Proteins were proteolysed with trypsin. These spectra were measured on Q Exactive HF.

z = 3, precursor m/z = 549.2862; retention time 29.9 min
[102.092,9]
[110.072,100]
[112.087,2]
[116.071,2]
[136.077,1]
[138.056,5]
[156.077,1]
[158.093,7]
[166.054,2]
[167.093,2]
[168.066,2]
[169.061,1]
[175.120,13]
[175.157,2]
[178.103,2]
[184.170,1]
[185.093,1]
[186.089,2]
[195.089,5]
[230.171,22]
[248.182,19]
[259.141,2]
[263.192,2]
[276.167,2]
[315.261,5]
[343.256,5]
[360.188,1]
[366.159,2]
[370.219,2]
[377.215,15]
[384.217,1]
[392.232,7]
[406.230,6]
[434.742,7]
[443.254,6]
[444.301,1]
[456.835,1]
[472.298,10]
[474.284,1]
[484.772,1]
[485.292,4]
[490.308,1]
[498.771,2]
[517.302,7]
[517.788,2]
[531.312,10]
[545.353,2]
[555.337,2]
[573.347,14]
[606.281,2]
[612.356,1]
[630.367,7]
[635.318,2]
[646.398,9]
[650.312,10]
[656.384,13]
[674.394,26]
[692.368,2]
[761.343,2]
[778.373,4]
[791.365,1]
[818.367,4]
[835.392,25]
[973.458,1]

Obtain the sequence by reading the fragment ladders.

The neutral mass is 1644.837 Da for the 3+ precursor at m/z 549.2862.

Series: y; read from: C-terminus; start: water plus a proton (19.018):
y1 175.120: +156.102 = R
y2 276.167: +101.047 = T
y3 377.215: +101.048 = T
y? 650.312: +273.097 = a mass that would fit C(+57.02) + L/I, or S + W
y? 778.373: +128.061 = Q
y? 835.392: +57.019 = G
Subtracting the last y ion from MH+: 810.45 = a gap, left open

The b series goes from the N-terminus, and its starting value is a proton (1.007):
b1 343.256: +342.249 = L/I with the terminal +229.16
b2 472.298: +129.042 = E
b3 573.347: +101.049 = T
b4 674.394: +101.047 = T

From b 674.394, y 835.392 and the neutral mass: 137.07 = H

These singly charged ions give only part of the sequence: [TMT6plex]-LETTHGQ[273.097]TTR. Leu and Ile weigh the same, so both are written L.

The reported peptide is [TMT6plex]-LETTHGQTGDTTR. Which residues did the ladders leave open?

- TGD: calculated 273.096, observed 273.097
Total: 1644.827 Da calculated, 1644.837 Da from the precursor.

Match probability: 99%
Matched peaks: 110.072 (H immonium), 112.087 (R-NH3 immonium), 158.093 (y1-NH3), 167.093 (HG-CO internal), 175.120 (y1), 186.089 (GQ internal), 195.089 (HG internal), 230.171 (tag ion), 259.141 (y2-NH3), 276.167 (y2), 315.261 (a1), 343.256 (b1), 360.188 (y3-NH3), 377.215 (y3), 406.230 (b5^2), 434.742 (b6^2), 444.301 (a2), 472.298 (b2), 498.771 (b7^2), 545.353 (a3), 555.337 (b3-H2O), 573.347 (b3), 635.318 (b10^2), 646.398 (a4), 650.312 (y6), 656.384 (b4-H2O), 674.394 (b4), 761.343 (y7-NH3), 778.373 (y7), 818.367 (y8-NH3), 835.392 (y8)